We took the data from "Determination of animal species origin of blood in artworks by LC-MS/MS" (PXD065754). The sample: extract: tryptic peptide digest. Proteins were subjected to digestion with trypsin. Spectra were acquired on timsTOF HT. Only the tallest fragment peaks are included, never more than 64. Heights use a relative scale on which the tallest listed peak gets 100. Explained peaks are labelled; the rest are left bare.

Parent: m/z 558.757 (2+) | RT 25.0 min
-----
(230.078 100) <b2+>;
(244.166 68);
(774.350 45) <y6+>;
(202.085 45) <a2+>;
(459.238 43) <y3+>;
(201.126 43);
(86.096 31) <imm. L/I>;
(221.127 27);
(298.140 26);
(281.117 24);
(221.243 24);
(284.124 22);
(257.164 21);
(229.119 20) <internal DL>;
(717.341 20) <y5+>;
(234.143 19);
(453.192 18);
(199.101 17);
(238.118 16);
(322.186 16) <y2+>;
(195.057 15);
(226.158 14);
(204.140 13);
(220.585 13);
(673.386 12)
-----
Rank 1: NDLGEEHFR
ID confidence: near certain
Bond coverage: 5 of 8; Precursor neutral mass: 1115.499 Da; Termini: one end was not made by the enzyme